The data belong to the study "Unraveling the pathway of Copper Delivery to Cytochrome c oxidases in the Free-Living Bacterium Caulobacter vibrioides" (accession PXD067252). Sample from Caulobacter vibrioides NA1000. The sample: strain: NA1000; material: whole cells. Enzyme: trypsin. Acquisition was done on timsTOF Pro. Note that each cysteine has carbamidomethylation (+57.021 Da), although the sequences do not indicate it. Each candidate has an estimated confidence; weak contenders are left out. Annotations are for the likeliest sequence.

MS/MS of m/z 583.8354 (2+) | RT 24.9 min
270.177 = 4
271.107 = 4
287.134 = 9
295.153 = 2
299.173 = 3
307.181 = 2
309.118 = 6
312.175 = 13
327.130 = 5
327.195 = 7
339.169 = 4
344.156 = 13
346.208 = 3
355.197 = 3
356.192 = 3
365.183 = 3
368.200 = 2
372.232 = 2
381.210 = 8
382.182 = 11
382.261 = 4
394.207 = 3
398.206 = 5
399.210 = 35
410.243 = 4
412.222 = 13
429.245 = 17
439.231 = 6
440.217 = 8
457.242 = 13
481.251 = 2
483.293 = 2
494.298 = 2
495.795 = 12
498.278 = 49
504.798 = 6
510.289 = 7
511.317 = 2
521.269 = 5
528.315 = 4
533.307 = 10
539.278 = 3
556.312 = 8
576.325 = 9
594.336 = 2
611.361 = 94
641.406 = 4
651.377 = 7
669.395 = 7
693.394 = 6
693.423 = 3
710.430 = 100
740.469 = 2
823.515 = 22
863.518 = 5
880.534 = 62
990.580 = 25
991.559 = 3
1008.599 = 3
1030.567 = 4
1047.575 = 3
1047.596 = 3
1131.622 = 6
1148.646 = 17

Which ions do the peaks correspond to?
- y2, 312.175
- y3, 399.210
- y4, 498.278
- y5, 611.361
- y6, 710.430
- y7, 823.515
- y8, 880.534
- y9, 1008.599
- y9²⁺, 504.798
- y10²⁺, 533.307
- b3, 287.134
- b4, 344.156
- b5, 457.242
- b6, 556.312
- b7, 669.395
- y2-NH3, 295.153
- y3-NH3, 382.182
- y4-NH3, 481.251
- y5-NH3, 594.336
- y6-NH3, 693.394
- y8-NH3, 863.518
- y9-H2O, 990.580
- y9-NH3, 991.559
- y9-H2O²⁺, 495.795
- y10-H2O, 1047.596
- b4-NH3, 327.130
- b5-H2O, 439.231
- b5-NH3, 440.217
- b6-NH3, 539.278
- b7-H2O, 651.377
- a5, 429.245
- a6, 528.315
- int(QGL), 299.173
- int(GQGL), 356.192

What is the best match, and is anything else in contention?
- TGQGLVLVSHR: very strong

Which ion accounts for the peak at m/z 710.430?
The m/z 710.430 peak is y6, meaning the last 6 residues (VLVSHR), charge 1+.

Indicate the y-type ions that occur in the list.
y2, y3, y4, y5, y6, y7, y8, y9 and y10.